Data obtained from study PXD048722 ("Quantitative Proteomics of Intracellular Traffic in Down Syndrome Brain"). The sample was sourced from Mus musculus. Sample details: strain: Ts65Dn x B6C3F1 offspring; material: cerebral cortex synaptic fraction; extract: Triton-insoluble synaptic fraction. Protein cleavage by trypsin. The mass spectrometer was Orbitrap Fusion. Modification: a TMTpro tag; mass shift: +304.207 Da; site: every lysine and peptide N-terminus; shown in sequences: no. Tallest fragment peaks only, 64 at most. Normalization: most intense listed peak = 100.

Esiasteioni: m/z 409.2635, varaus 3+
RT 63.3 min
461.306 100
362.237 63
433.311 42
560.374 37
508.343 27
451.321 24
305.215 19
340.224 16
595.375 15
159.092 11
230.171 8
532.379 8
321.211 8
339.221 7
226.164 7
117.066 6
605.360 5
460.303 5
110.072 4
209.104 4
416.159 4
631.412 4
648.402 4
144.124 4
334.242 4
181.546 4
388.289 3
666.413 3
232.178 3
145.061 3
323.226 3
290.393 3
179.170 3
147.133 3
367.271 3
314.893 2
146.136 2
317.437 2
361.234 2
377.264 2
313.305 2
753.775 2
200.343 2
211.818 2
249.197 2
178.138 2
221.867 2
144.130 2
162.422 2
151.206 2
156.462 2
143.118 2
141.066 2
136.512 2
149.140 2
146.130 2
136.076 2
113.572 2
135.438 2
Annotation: 451.321 y1, 226.164 y1++, 508.343 y2, 595.375 y3, 666.413 y4, 362.237 b1, 461.306 b2, 560.374 b3, 631.412 b4, 648.402 y4-H2O, 334.242 a1, 433.311 a2, 532.379 a3, 117.066 internal SG-CO, 145.061 internal SG, 305.215 whole tag
Peptide candidates:
#1 GVVASGK (99%)
Precursor error: -0.0 ppm; Bonds covered: 6 of 6; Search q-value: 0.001; Residues the ladder does not order: none